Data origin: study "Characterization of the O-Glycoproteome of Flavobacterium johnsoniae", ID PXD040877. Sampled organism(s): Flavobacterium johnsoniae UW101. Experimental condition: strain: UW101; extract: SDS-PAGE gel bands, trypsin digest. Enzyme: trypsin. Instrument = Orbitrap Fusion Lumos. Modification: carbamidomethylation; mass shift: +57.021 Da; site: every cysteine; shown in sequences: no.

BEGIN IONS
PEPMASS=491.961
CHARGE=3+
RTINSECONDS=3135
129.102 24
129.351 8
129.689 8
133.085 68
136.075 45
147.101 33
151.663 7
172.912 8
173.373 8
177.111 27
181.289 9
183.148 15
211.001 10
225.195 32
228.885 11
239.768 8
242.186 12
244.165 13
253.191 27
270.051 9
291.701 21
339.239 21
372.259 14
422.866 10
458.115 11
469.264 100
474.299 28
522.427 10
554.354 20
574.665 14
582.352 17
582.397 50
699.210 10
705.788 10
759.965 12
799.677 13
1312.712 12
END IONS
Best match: [+26.0157]-LITDIYFPIKPK (90%)
Share of listed intensity explained: 52%
Bonds covered: 6 of 11
Source protein: Uncharacterized protein (Fjoh_4774, A5FAJ4)
Location: 329-340
Order not fixed by the main ion series: L1-I2, T3-D4, Y6-F7, P8-I9, P11-K12
Matched peaks: 129.102 (y(1)-H2O) | 136.075 (imm. Y) | 225.195 (a(2)) | 242.186 (IK internal) | 244.165 (y(2)) | 253.191 (b(2)) | 291.701 (y(5)²⁺) | 339.239 (PIK internal) | 372.259 (y(3)) | 469.264 (b(4)) | 554.354 (a(5)) | 582.352 (b(5)) | 582.397 (y(5))